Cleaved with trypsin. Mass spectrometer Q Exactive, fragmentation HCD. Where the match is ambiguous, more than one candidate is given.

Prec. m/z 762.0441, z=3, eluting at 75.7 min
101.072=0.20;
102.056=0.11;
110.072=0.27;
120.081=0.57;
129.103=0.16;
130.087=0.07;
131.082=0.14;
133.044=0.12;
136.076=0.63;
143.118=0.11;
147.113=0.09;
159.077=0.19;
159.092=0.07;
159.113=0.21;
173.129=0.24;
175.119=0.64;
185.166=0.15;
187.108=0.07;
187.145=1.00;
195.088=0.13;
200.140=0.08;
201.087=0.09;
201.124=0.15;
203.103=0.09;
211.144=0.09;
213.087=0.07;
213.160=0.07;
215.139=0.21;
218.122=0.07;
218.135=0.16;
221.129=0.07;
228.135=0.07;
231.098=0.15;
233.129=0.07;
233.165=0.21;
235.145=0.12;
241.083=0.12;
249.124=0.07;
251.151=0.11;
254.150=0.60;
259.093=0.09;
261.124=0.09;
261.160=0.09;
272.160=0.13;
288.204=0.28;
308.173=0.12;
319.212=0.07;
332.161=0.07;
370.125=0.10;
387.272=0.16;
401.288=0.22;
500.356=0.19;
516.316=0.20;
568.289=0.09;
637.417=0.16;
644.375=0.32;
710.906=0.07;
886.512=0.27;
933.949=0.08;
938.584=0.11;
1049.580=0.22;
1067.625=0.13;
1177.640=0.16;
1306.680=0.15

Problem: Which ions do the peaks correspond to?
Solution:
101.072,imm(Q)
102.056,imm(E)
120.081,imm(F)
131.082,a2
136.076,imm(Y)
159.077,b2
173.129,int. SL-CO
175.119,y1
201.087,int. EA
201.124,int. SL
203.103,int. TE-CO
213.087,int. TE-H2O
221.129,int. FT-CO
231.098,int. TE
233.165,int. LF-CO
241.083,int. EE-H2O
249.124,int. FT
254.150,b3-H2O
259.093,int. EE
261.160,int. LF
272.160,b3
288.204,y2
401.288,y3
516.316,y4
644.375,y5
886.512,y6
1049.580,y7
1177.640,y8
1306.680,y9

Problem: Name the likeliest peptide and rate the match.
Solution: ASLFTEEEAEQYK(+114.04)QDLIR (prob. 0.99)

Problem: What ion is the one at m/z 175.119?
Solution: Ion: y1. m/z: 175.119. Corresponds to the last residue (R), charge 1+.

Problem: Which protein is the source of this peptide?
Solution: Zinc finger BED domain-containing protein 4 (ZBED4, O75132), residues 1014 to 1031.